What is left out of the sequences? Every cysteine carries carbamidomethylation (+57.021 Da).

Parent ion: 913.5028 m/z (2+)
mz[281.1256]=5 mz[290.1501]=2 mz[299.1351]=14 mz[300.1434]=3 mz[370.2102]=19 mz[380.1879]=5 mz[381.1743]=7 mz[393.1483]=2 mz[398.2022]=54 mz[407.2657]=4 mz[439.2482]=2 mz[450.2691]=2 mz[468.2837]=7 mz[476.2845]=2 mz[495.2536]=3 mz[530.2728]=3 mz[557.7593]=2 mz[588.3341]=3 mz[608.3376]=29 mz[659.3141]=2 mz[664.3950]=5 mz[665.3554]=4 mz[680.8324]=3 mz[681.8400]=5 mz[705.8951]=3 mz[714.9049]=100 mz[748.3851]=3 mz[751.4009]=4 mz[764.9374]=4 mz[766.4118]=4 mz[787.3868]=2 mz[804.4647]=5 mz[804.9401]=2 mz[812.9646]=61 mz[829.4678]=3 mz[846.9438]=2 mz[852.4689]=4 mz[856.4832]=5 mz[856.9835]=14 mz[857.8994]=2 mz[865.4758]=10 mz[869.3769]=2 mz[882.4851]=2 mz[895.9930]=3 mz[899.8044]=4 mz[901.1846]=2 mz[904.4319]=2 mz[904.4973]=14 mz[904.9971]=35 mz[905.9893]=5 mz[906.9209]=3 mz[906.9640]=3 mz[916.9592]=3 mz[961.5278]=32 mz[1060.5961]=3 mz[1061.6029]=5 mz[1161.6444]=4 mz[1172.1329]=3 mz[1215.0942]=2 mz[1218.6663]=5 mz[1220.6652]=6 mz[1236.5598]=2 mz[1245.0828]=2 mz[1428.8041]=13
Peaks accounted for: 588.3341 y5; 751.4009 y6 +Y; 961.5278 y8 +PI; 1060.5961 y9 +V; 1161.6444 y10 +T; 1218.6663 y11 +G; 1428.8041 y13 +PI; 714.9049 y13 2+; 812.9646 y15 2+ +PV; 856.4832 y16 2+ +S; 299.1351 b3 +NSP; 398.2022 b4 +V; 495.2536 b5 +P; 608.3376 b6 +I; 665.3554 b7 +G; 766.4118 b8 +T; 865.4758 b9 +V; 705.8951 y13-H2O 2+; 281.1256 b3-H2O; 380.1879 b4-H2O; 381.1743 b4-NH3; 748.3851 b8-H2O; 1220.6652 b12-H2O; 904.4973 parent-H2O 2+; 904.9971 parent-NH3 2+; 407.2657 int PVPI
Best match: NSPVPIGTVPIYQALEK
ID confidence: high, 99%
Lower-ranked matches: none close
Modified residues: none; Molecular formula: C84H136N20O25; Monoisotopic mass: 1824.9985 Da; Share of listed intensity explained: 75%; Bonds covered: 11 of 16; Observed mass: 1824.991 Da; Residues whose order the peaks leave open: P10-I11, Q13-K17

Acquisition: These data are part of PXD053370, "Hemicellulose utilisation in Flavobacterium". The specimen is from Flavobacterium sp. F52. Sample details: strain: DSM2064 (UW101); material: whole cells; medium: minimal A medium with glucose. Proteins were cut into peptides with trypsin. Recorded on Orbitrap Fusion.